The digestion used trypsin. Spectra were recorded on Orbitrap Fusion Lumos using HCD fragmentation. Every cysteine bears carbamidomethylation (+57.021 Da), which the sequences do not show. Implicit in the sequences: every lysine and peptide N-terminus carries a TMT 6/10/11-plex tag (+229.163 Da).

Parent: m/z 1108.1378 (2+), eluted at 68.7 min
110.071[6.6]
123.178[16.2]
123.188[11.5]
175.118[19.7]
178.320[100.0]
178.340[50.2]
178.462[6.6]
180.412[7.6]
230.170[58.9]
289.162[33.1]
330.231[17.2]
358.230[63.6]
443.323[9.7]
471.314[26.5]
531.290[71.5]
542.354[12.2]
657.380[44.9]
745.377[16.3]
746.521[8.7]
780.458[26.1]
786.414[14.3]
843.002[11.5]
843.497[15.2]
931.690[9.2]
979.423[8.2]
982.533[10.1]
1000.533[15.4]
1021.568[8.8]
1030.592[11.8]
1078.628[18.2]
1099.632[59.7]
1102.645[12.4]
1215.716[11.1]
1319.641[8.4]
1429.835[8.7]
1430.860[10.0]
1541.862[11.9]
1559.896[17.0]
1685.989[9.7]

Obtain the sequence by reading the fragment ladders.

With a charge of 2+, the precursor at m/z 1108.1378 amounts to 2214.261 Da as a neutral molecule.

The y ions, taken from the C-terminus, build up from water plus a proton (19.018):
y1 175.118: +156.100 = R
y2 289.162: +114.044 = N
y4 531.290: +242.128 = a gap consistent with E + L/I
y6 745.377: +214.087 = a gap consistent with D + V
y7 1102.645: +357.268 = K(+229.16)
y8 1215.716: +113.071 = L/I
y10 1429.835: +214.119 = a gap consistent with L/I + T
From: last y ion; to: whole peptide (MH+); difference: 785.43 = a stretch that the mass alone does not identify

b series, read from the N-terminus, beginning at a proton (1.007):
b1 358.230: +357.223 = Q with the terminal +229.16
b2 471.314: +113.084 = L/I
b3 542.354: +71.040 = A
b4 657.380: +115.026 = D
b5 786.414: +129.034 = E
b7 1000.533: +214.119 = a gap consistent with L/I + T

Result: QLADE{214.119}LK{214.087}{242.128}NR, incomplete where a mass is shown. Leu and Ile weigh the same, so both are written L.

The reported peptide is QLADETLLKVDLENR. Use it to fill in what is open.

TL accounts for the 214.119 gap (calc. 214.132).
VD accounts for the 214.087 gap (calc. 214.095).
LE accounts for the 242.128 gap (calc. 242.127).
The whole peptide comes to 2214.263 Da, against 2214.261 measured.

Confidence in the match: confident
Peak identities:
y_1 175.118
y_2 289.162
y_4 531.290
y_6 745.377
y_7 1102.645
y_8 1215.716
y_10 1429.835
b_1 358.230
b_2 471.314
b_3 542.354
b_4 657.380
b_5 786.414
b_7 1000.533
b_11^2 843.002
y_11-NH3 1541.862
b_7-H2O 982.533
a_1 330.231
a_2 443.323
p-NH3^2 1099.632
intact tag 230.170
b_11^2+i 843.497